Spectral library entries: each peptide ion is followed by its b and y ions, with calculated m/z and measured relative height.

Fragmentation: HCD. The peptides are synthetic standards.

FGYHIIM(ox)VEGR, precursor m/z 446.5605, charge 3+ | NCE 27
```
    [175.119,70] y1
    [205.097,140] b2
    [230.629,40] y4++
    [232.140,430] y2
    [253.113,10] b4++
    [304.147,60] y5++
    [309.655,60] b5++
    [360.689,70] y6++
    [361.183,599] y3
    [366.197,80] b6++
    [439.715,220] b7++
    [460.251,859] y4
    [485.761,450] y8++
    [505.219,290] b4
    [595.803,999] y10++
    [607.287,470] y5
    [618.303,310] b5
    [720.371,370] y6
    [731.388,260] b6
    [833.455,250] y7
    [878.423,110] b7
    [970.514,30] y8
    [977.491,10] b8
```

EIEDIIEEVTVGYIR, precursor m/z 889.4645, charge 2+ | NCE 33
```
    [175.119,110] y1
    [243.134,250] b2
    [288.203,80] y2
    [372.177,90] b3
    [451.266,100] y3
    [487.203,549] b4
    [508.288,420] y4
    [600.288,250] b5
    [607.356,160] y5
    [708.404,420] y6
    [713.372,60] b6
    [807.472,330] y7
    [842.414,30] b7
    [936.515,450] y8
    [971.457,20] b8
    [1065.557,959] y9
    [1178.642,999] y10
    [1291.726,140] y11
    [1406.753,150] y12
    [1535.795,110] y13
```

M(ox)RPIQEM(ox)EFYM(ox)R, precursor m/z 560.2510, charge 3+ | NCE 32
```
    [175.119,250] y1
    [201.102,20] b3++
    [243.112,40] y3++
    [257.644,40] b4++
    [304.144,250] b2
    [316.647,60] y4++
    [321.673,300] b5++
    [322.154,190] y2
    [386.195,190] b6++
    [401.197,30] b3
    [454.686,50] y6++
    [459.712,80] b7++
    [485.218,689] y3
    [514.281,999] b4
    [524.234,20] b8++
    [632.286,559] y4
    [642.339,589] b5
    [761.329,519] y5
    [771.382,430] b6
    [908.364,140] y6
    [918.417,50] b7
    [1037.407,120] y7
    [1047.460,60] b8
```

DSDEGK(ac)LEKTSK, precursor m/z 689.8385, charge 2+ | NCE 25
```
    [147.113,140] y1
    [203.066,60] b2
    [234.145,210] y2
    [318.093,140] b3
    [335.193,240] y3
    [447.136,160] b4
    [463.287,290] y4
    [466.774,160] y8++
    [504.157,40] b5
    [531.295,739] y9++
    [588.809,410] y10++
    [592.330,240] y5
    [632.325,999] y11++
    [674.263,180] b6
    [705.414,400] y6
    [787.347,110] b7
    [875.520,100] y7
    [916.389,120] b8
    [932.541,470] y8
    [1044.484,20] b9
    [1061.584,100] y9
    [1145.532,120] b10
    [1176.611,70] y10
    [1232.564,150] b11
```

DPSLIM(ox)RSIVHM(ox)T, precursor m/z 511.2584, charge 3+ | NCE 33
```
    [120.066,333] y1
    [213.087,633] b2
    [267.101,549] y2
    [300.119,383] b3
    [404.160,483] y3
    [458.731,50] b8++
    [503.228,200] y4
    [503.744,350] y8++
    [560.286,816] y9++
    [616.312,83] y5
    [616.828,483] y10++
    [633.337,100] b11++
    [660.344,999] y11++
    [708.871,50] y12++
    [1128.608,50] b10
```

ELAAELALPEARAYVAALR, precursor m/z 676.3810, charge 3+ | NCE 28
```
    [175.119,30] y1
    [243.134,230] b2
    [314.171,110] b3
    [385.208,50] b4
    [495.796,60] y9++
    [514.251,40] b5
    [560.317,10] y10++
    [608.844,509] y11++
    [627.335,60] b6
    [665.385,360] y12++
    [700.904,999] y13++
    [757.446,739] y14++
    [821.967,649] y15++
    [857.486,509] y16++
    [893.005,809] y17++
```

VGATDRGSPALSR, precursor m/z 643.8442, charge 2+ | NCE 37
```
    [157.097,270] b2
    [175.119,739] y1
    [228.134,130] b3
    [262.151,160] y2
    [422.243,999] y8++
    [456.730,70] b10++
    [479.757,90] y9++
    [543.325,410] y5
    [594.310,60] y12++
    [600.310,110] b6
    [630.357,90] y6
    [687.378,719] y7
    [744.363,250] b8
    [912.453,529] b10
    [1025.537,280] b11
    [1112.569,150] b12
    [1130.591,100] y11
```

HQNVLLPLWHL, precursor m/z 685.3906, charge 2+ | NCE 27
```
    [266.125,879] b2
    [269.161,999] y2
    [380.168,130] b3
    [455.240,270] y3
    [479.236,250] b4
    [551.314,150] b9++
    [592.320,300] b5
    [619.843,859] b10++
    [665.377,999] y5
    [705.404,689] b6
    [778.461,240] y6
    [891.545,290] y7
    [915.541,480] b8
    [1101.620,829] b9
    [1104.656,609] y9
    [1232.715,180] y10
```

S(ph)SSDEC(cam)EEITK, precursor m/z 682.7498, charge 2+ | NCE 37
```
    [147.113,500] y1
    [248.160,999] y2
    [255.038,70] b2
    [361.245,370] y3
    [490.287,390] y4
    [619.330,310] y5
    [779.360,679] y6
    [908.403,420] y7
    [1023.430,330] y8
    [1110.462,70] y9
```

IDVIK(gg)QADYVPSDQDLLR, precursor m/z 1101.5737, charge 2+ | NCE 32
```
    [175.119,60] y1
    [229.118,70] b2
    [288.203,20] y2
    [328.187,230] b3
    [401.287,110] y3
    [441.271,40] b4
    [644.373,220] y5
    [683.409,60] b5
    [811.467,30] b6
    [846.432,50] y7
    [937.984,20] y15++
    [943.484,999] y8
    [997.531,20] b8
    [1042.553,200] y9
    [1160.595,30] b9
    [1205.616,240] y10
    [1259.663,40] b10
    [1320.643,210] y11
    [1391.680,330] y12
    [1519.739,200] y13
    [1761.877,60] y14
```